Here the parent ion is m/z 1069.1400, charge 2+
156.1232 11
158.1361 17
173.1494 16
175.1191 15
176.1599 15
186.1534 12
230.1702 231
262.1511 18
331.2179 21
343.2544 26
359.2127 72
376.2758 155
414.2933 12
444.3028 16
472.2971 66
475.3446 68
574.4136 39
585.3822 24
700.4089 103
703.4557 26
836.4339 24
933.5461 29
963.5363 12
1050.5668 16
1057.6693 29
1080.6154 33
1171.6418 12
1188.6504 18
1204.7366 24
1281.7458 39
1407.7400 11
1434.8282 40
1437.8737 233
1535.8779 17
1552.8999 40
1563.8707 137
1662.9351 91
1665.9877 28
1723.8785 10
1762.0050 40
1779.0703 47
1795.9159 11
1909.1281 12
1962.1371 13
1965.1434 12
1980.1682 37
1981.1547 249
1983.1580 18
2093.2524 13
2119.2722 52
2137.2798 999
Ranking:
  [+229.1629]-EILDK[+229.1629]FTEEVVK[+229.1629] - high, 99%
Mods: a TMT 6/10/11-plex tag on the N-terminus, a TMT 6/10/11-plex tag on K5 and a TMT 6/10/11-plex tag on K12; Theoretical neutral mass: 2136.2651 Da; Error: +0.2 ppm; Protein match: 4-trimethylaminobutyraldehyde dehydrogenase (ALDH9A1, P49189); Protein positions: 299-310; Measured neutral mass: 2136.265 Da
Peak labels:
- 376.2758: y1 +K[+229.1629]
- 475.3446: y2 +V
- 574.4136: y3 +V
- 703.4557: y4 +E
- 933.5461: y6 +TE
- 1080.6154: y7 +F
- 1437.8737: y8 +K[+229.1629]
- 1552.8999: y9 +D
- 1665.9877: y10 +L
- 1779.0703: y11 +I
- 359.2127: b1 +[+229.1629]-E
- 472.2971: b2 +I
- 585.3822: b3 +L
- 700.4089: b4 +D
- 1057.6693: b5 +K[+229.1629]
- 1204.7366: b6 +F
- 1434.8282: b8 +TE
- 1563.8707: b9 +E
- 1662.9351: b10 +V
- 1762.0050: b11 +V
- 1535.8779: y9-NH3
- 331.2179: a1
- 444.3028: a2
- 2137.2798: prec
- 230.1702: tag ion

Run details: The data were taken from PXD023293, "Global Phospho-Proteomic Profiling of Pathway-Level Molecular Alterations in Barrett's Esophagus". Organism(s): Homo sapiens. Sample conditions: material: esophageal biopsy; multiplexed: Barrett's esophagus, paired adjacent normal and non-Barrett's control biopsies. Protease: trypsin. Recorded on Q Exactive HF-X. Charge deconvolution was applied to those fragments whose charge was readable.